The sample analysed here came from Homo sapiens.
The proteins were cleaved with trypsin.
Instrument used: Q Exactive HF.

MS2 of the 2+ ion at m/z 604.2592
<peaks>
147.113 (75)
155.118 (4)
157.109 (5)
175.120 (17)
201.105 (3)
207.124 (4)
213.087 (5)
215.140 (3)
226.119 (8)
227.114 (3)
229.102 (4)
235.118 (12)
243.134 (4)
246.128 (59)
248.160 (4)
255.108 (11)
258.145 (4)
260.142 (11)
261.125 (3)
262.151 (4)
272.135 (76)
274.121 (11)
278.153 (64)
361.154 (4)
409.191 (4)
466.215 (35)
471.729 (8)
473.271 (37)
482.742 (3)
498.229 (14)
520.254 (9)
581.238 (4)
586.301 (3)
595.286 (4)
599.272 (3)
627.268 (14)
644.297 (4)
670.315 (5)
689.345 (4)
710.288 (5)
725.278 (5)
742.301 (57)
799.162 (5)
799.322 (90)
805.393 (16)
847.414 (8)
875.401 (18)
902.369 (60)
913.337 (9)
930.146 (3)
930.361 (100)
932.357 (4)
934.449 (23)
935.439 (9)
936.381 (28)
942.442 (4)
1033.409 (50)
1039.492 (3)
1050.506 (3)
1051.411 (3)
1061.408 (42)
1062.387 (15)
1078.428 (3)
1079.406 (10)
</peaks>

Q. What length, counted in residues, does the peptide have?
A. Number of residues: 10.

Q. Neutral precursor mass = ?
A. Take the m/z, subtract 1.00728, multiply what remains by 2, and you get 1206.504 Da.

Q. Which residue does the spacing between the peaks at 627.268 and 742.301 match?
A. The residue mass of aspartate (D) is 115.027, which matches the gap of 115.033.

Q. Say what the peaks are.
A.
147.113  y1
278.153  y2
409.191  y3
466.215  y4
581.238  y5
710.288  y6
936.381  y8
1051.411  y9
272.135  b2
498.229  b4
627.268  b5
742.301  b6
799.322  b7
930.361  b8
1061.408  b9
260.142  y2-H2O
261.125  y2-NH3
1033.409  y9-H2O
255.108  b2-NH3
725.278  b6-NH3
913.337  b8-NH3
902.369  a8
213.087  int DP

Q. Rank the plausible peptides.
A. RDPEEDGMMK
Confidence in the match: very strong